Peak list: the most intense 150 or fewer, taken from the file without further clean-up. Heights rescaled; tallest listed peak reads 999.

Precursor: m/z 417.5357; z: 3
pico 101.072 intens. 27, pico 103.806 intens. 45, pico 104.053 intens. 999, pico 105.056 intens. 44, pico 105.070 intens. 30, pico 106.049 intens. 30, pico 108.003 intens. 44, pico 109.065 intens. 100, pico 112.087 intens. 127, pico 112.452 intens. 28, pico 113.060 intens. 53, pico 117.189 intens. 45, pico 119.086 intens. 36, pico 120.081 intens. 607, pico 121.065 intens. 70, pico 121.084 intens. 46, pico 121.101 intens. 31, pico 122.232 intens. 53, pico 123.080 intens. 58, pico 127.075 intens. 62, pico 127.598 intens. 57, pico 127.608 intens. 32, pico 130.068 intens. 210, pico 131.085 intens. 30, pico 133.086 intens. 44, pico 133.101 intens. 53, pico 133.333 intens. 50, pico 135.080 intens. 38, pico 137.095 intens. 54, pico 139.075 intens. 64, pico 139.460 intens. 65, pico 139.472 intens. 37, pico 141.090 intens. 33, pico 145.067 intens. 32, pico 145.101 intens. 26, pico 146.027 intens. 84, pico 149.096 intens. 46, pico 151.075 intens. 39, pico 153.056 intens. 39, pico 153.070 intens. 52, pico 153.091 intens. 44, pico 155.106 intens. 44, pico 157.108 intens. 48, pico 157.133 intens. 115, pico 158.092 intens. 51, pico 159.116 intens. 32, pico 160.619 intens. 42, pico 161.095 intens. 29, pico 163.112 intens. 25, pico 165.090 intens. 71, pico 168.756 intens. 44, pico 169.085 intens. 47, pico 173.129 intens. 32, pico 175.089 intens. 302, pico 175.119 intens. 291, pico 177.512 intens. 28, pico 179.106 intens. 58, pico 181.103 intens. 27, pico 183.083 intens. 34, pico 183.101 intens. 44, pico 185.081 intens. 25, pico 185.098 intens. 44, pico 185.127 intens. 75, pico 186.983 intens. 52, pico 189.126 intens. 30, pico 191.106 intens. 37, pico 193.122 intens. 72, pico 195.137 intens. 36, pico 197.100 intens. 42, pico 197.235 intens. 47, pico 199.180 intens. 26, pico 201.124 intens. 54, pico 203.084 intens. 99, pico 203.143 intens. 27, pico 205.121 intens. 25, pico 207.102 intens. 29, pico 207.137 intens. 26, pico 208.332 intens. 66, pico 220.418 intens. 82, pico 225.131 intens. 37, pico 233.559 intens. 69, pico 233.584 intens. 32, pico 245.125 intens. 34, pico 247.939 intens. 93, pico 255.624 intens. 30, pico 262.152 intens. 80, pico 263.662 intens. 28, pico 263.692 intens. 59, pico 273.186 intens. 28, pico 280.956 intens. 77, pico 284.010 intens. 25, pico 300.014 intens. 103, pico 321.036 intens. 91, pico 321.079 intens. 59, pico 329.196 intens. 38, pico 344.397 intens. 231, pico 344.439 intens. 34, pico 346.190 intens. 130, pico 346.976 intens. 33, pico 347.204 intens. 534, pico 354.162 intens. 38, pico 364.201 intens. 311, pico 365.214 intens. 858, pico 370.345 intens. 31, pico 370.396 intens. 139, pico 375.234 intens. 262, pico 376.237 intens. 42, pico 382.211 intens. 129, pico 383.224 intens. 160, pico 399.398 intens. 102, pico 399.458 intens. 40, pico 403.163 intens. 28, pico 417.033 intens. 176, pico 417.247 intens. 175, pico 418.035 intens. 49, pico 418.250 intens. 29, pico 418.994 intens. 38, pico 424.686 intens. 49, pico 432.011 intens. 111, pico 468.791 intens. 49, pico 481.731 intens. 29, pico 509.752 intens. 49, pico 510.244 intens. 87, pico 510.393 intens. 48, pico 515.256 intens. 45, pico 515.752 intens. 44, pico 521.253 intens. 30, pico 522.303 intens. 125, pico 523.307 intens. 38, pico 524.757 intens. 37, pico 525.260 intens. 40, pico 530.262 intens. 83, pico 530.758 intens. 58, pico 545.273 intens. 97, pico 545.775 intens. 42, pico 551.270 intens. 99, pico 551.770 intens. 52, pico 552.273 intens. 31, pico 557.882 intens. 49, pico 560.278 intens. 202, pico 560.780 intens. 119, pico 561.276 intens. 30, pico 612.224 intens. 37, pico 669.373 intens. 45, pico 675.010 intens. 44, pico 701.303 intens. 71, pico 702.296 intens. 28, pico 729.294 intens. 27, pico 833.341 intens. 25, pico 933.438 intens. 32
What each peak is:
175.119	y1
262.152	y2
375.234	y3
522.303	y4
669.373	y5
524.757	y8^2+
560.278	y9^2+
203.084	b2
729.294	b6
157.108	y1-18
158.092	y1-17
245.125	y2-17
403.163	y6-17^2+
551.270	y9-18^2+
175.089	a2
701.303	a6
104.053	immonium M
112.087	immonium R-17
120.081	immonium F
105.056	immonium M isotope
121.084	immonium F isotope
376.237	y3 isotope
523.307	y4 isotope
525.260	y8^2+ isotope
551.770	y9-18^2+ isotope
552.273	y9-18^2+ 2nd isotope
560.780	y9^2+ isotope
Possible sequences:
1) MALLDFFLSR, carrying a calcium ion in place of two protons (+37.947 Da) at an undetermined site (probable)
Source protein: Cell division topological specificity factor (minE, P0A736); Residues: 1-10; Observed mass: 1249.585 Da

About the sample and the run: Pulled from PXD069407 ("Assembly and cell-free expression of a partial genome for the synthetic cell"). Sample conditions: material: cell-free expression reaction (PURE system); time: 16 h at 37 °C; extract: tryptic digest. The digest was prepared with trypsin. Acquired on Q Exactive.